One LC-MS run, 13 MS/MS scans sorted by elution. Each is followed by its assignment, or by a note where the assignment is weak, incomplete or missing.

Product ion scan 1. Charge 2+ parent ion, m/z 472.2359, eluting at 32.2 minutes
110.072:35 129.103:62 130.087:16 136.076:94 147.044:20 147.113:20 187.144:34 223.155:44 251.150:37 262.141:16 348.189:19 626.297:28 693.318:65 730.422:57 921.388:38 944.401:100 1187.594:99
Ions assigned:
- y_1 +K, 147.113
- y_2 +D, 262.141
- y_6, 693.318
- b_2 +HL, 251.150
- y_1-H2O, 129.103
- y_1-NH3, 130.087
- a_2, 223.155
- H immonium, 110.072
- Y immonium, 136.076
Top candidate: HLGPYNDK
Assignment confidence: 75%

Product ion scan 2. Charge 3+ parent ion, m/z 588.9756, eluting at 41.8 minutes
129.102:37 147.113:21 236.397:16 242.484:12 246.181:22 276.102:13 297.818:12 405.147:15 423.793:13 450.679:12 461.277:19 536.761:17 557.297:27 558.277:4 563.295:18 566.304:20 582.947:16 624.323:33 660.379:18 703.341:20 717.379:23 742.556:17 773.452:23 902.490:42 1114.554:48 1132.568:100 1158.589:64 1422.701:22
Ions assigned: none
Top candidate: none found

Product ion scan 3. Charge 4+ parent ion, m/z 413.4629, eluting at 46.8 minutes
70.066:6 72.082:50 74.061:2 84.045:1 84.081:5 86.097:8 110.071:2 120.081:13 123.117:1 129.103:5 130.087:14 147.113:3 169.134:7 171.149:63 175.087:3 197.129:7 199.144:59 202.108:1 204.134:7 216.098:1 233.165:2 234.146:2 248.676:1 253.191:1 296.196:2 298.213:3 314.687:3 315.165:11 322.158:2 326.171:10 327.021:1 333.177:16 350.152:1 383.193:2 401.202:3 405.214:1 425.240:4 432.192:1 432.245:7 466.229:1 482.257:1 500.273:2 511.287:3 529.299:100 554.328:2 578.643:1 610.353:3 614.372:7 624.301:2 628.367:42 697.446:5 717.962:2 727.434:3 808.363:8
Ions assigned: none
Top candidate: unknown
Part of the spectrum fits: VVVPVEGK, charge 2, m/z 413.76; its peaks: y_1 147.113, b_2 199.144, y_2 204.134, b_3 298.213, y_3 333.177, y_4 432.245, y_5 529.299, y_6 628.367, y_7 727.434

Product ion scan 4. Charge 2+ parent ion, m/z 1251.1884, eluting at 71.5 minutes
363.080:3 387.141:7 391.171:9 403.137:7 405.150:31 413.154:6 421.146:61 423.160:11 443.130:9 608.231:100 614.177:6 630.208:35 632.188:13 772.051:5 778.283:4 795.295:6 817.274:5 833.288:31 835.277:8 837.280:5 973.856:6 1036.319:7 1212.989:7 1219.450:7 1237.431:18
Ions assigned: none
Top candidate: unassigned

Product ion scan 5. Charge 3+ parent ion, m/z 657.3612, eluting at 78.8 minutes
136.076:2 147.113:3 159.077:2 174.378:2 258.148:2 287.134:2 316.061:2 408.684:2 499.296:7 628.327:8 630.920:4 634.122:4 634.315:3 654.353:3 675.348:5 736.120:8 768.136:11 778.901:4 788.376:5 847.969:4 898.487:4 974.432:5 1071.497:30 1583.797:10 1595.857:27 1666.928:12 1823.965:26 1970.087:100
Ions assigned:
- y_1 +K, 147.113
- b_2 +AS, 159.077
- b_3 +Q, 287.134
- b_11²⁺, 628.327
- b_14 +VLQ, 1595.857
- b_15²⁺ +V, 847.969
- b_16 +E, 1823.965
- y_2-H2O, 258.148
- y_14-NH3, 1666.928
- prec, 1970.087
Top candidate: ASQLDEARRIDVLQVEK
Assignment confidence: 85%
Elemental formula: C83H144N26O29; Precursor mass error: +1.3 ppm; Order taken from the database: A1-S2, L4-D11, V12-Q14

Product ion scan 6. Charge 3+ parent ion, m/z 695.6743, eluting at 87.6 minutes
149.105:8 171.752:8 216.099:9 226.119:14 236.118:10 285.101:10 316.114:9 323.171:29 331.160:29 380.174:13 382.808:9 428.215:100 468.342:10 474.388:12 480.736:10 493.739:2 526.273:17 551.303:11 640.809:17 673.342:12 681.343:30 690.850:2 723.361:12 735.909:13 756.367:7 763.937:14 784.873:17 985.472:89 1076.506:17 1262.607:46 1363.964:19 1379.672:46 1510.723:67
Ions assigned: none
Top candidate: no reliable match

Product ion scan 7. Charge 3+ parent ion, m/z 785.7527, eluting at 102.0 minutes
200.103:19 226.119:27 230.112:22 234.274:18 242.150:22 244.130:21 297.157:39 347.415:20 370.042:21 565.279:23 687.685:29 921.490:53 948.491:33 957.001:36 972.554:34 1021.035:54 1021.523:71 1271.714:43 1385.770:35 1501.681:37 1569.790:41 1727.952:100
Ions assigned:
- y_8, 972.554
- y_16, 1727.952
- y_17²⁺ +N, 921.490
- y_18²⁺ +A, 957.001
- y_20²⁺ +GA, 1021.035
- b_3 +AAT, 244.130
- y_18-NH3²⁺, 948.491
- b_3-H2O, 226.119
- b_4-H2O, 297.157
- internal AQ, 200.103
- internal TAG, 230.112
Top candidate: AATAGAANSAALDAQVADIEQRLK
Assignment confidence: 90%
Elemental formula: C98H167N31O36; Precursor mass error: +7.3 ppm; Order taken from the database: A1-T3, G5-A6, S9-V16, A17-K24

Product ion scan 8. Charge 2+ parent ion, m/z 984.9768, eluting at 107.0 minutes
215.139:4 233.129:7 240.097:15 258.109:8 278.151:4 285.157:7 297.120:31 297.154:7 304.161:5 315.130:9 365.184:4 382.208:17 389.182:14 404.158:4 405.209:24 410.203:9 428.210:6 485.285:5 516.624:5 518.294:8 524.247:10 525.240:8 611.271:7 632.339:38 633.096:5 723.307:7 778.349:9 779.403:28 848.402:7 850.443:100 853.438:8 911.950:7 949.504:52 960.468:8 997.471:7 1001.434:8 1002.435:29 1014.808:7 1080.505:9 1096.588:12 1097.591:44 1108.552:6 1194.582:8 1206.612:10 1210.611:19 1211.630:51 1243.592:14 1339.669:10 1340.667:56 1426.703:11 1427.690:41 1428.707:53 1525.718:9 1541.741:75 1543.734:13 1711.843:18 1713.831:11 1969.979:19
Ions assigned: none
Top candidate: no reliable match
Part of the spectrum fits: EQGLNSENFVAFNLTER, charge 2, m/z 984.48; its peaks: b_2 258.109, y_2 304.161, b_3 315.130, y_3 405.209, y_4 518.294, y_5 632.339, y_6 779.403, y_7 850.443, y_8 949.504, y_11 1339.669, y_12 1426.703

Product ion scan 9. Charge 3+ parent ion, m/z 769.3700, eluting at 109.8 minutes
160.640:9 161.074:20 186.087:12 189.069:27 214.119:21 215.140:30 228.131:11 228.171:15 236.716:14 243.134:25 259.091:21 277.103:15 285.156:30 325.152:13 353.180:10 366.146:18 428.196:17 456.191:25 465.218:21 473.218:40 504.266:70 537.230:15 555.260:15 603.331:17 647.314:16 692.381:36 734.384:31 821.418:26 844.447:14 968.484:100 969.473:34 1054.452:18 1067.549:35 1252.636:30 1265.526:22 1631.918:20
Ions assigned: none
Top candidate: no reliable match

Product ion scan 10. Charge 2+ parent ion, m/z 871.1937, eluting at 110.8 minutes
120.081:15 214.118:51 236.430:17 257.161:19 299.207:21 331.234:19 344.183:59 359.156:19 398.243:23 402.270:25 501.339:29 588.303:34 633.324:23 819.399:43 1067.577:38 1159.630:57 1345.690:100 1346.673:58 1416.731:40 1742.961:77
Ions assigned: none
Top candidate: not identified

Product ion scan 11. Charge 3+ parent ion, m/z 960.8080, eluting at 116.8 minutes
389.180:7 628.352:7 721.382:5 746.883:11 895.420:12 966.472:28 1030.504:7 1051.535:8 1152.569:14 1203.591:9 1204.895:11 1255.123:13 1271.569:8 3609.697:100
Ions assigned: none
Top candidate: no peptide assigned

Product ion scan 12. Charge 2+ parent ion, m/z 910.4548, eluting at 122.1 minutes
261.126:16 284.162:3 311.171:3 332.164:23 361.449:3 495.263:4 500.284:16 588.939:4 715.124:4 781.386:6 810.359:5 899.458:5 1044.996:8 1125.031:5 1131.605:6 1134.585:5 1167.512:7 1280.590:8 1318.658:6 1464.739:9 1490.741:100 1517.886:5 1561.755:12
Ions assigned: none
Top candidate: none found
Part of the spectrum fits: M[Oxidation]IAPILDEIADEYQGK, charge 2, m/z 911.45; its peaks: b_2 261.126, b_3 332.164, y_7 810.359, b_8 899.458, y_10 1167.512, y_13 1490.741

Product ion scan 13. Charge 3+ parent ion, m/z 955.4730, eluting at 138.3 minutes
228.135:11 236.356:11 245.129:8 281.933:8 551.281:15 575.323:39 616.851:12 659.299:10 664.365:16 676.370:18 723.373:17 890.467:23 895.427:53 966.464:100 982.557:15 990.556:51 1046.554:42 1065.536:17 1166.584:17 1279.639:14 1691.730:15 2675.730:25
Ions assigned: none
Top candidate: unassigned

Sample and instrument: Species of origin: Salmonella enterica subsp. enterica serovar Typhimurium str. 14028S. Recorded for this sample: strain: 14028s (NCTC 12023); genotype: wild type; material: whole cell lysate; treatment: growth temperature 20 °C; medium: LB medium. Digestion enzyme: trypsin. The instrument was Q Exactive.